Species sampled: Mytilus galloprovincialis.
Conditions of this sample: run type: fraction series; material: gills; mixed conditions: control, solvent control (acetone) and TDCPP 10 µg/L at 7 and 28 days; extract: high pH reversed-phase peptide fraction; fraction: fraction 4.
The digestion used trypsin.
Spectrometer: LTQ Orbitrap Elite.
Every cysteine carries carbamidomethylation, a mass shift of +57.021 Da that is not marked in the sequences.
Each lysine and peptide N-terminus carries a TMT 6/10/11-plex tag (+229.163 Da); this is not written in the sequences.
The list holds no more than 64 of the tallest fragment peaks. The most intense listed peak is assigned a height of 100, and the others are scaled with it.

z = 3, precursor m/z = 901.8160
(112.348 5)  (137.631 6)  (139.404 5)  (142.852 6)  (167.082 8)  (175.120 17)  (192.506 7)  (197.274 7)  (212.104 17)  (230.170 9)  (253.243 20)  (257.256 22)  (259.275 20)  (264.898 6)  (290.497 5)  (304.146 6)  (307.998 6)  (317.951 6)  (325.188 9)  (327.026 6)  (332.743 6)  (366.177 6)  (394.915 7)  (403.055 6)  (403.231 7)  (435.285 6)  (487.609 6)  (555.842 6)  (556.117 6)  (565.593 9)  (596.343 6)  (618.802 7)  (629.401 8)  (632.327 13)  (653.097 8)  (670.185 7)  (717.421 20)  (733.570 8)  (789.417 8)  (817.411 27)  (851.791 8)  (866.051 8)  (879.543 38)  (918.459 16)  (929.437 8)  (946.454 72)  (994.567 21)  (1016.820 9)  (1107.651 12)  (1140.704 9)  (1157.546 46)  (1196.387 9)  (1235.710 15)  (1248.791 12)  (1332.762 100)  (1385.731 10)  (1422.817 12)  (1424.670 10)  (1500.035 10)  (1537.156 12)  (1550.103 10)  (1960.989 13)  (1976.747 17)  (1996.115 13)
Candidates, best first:
* ELCGQEPNITPQIDHLLILDR, probability 0.99
Chemical formula: C115[13C]4H196N31[15N]O37S
Calculated monoisotopic mass: 2702.4264 Da
Matched intensity: 54%
Bond coverage: 13 of 20
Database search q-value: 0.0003
From protein: Vacuolar protein sorting-associated protein 33 (MGAL_10B079484, A0A8B6ER15)
Measured neutral mass: 2702.426 Da
Residues whose order the peaks leave open: E1-C3, G4-Q5, P7-N8, H15-L16, L19-D20
Annotation:
(112.348 5)[unknown]  (137.631 6)[unknown]  (139.404 5)[unknown]  (142.852 6)[unknown]  (167.082 8)[unknown]  (175.120 17)[y(1)]  (192.506 7)[unknown]  (197.274 7)[unknown]  (212.104 17)[internal PN]  (230.170 9)[intact tag]  (253.243 20)[unknown]  (257.256 22)[unknown]  (259.275 20)[unknown]  (264.898 6)[unknown]  (290.497 5)[unknown]  (304.146 6)[unknown]  (307.998 6)[unknown]  (317.951 6)[unknown]  (325.188 9)[internal PNI]  (327.026 6)[unknown]  (332.743 6)[unknown]  (366.177 6)[internal IDH]  (394.915 7)[unknown]  (403.055 6)[unknown]  (403.231 7)[y(3)]  (435.285 6)[unknown]  (487.609 6)[unknown]  (555.842 6)[unknown]  (556.117 6)[unknown]  (565.593 9)[unknown]  (596.343 6)[unknown]  (618.802 7)[unknown]  (629.401 8)[y(5)]  (632.327 13)[b(3)]  (653.097 8)[unknown]  (670.185 7)[unknown]  (717.421 20)[y(12)^2]  (733.570 8)[unknown]  (789.417 8)[a(5)]  (817.411 27)[b(5)]  (851.791 8)[unknown]  (866.051 8)[unknown]  (879.543 38)[y(7)]  (918.459 16)[a(6)]  (929.437 8)[b(6)-17]  (946.454 72)[b(6)]  (994.567 21)[y(8)]  (1016.820 9)[unknown]  (1107.651 12)[y(9)]  (1140.704 9)[unknown]  (1157.546 46)[b(8)]  (1196.387 9)[unknown]  (1235.710 15)[y(10)]  (1248.791 12)[unknown]  (1332.762 100)[y(11)]  (1385.731 10)[unknown]  (1422.817 12)[unknown]  (1424.670 10)[unknown]  (1500.035 10)[unknown]  (1537.156 12)[unknown]  (1550.103 10)[unknown]  (1960.989 13)[unknown]  (1976.747 17)[unknown]  (1996.115 13)[unknown]